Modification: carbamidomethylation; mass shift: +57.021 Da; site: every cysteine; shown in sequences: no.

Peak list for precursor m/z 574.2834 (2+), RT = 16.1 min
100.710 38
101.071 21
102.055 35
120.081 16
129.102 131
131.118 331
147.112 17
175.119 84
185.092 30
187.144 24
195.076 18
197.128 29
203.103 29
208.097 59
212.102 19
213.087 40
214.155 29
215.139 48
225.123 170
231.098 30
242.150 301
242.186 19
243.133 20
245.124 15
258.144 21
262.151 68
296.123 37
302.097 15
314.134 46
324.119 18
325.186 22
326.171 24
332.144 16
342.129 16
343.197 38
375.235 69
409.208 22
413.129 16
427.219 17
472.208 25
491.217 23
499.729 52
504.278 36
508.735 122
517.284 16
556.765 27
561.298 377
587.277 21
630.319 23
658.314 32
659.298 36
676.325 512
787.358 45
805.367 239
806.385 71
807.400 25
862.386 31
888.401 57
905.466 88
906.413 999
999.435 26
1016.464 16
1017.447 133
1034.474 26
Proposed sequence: LQTEDEREK, 75%
Fragment annotation:
101.071 Q immonium
102.055 E immonium
129.102 y1-H2O
147.112 y1
203.103 TE-CO internal
213.087 TE-H2O internal
214.155 a2
225.123 b2-NH3
231.098 TE internal
242.150 b2
258.144 y2-H2O
325.186 b3-H2O
326.171 b3-NH3
343.197 b3
508.735 y8-H2O²⁺
561.298 y4
658.314 y5-H2O
659.298 y5-NH3
676.325 y5
787.358 y6-H2O
805.367 y6
888.401 y7-H2O
906.413 y7
1016.464 y8-H2O
1017.447 y8-NH3
1034.474 y8

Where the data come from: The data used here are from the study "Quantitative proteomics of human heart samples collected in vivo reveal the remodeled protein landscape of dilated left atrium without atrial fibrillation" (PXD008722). The sample under study is from Homo sapiens. The sample: material: right atrium biopsy; clinical group: mitral valve regurgitation; fraction: 7. The proteins underwent trypsin digestion. Precursors were fragmented using HCD; instrument: Q Exactive.